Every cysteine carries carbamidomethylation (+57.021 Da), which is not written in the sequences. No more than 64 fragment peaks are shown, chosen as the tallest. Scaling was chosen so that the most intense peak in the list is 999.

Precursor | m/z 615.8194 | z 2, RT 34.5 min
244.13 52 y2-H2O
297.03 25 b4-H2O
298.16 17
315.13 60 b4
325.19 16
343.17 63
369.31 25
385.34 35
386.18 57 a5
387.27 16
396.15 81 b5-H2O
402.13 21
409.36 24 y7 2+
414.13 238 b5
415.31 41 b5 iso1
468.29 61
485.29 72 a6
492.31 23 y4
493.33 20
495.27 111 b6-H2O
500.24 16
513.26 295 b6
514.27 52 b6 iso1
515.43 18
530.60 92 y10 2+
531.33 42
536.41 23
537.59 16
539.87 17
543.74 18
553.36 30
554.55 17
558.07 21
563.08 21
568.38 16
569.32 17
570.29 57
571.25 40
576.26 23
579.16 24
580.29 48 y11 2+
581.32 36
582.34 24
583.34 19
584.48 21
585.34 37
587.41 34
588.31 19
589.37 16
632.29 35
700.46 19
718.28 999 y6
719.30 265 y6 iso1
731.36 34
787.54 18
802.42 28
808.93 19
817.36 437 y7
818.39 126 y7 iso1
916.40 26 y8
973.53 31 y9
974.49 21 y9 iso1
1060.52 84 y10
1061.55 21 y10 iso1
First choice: AVSGVVPETESR, probability 99%
Mods: none
Monoisotopic mass: 1229.6252 Da
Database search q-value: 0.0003
Source protein: Nascent polypeptide associated complex subunit (TCDM_05688, V5BDN6)
Residues: 100-111
Organism: Trypanosoma cruzi
Neutral mass: 1229.624 Da
Order not fixed by the main ion series: P7-E8, T9-R12

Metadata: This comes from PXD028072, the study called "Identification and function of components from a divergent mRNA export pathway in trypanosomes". The sample under study is from Trypanosoma cruzi Dm28c. Sample conditions: strain: Dm28c; genotype: wild type. Digest: trypsin. Instrument = LTQ Orbitrap XL ETD. Fragment tolerance: 0.5 m/z.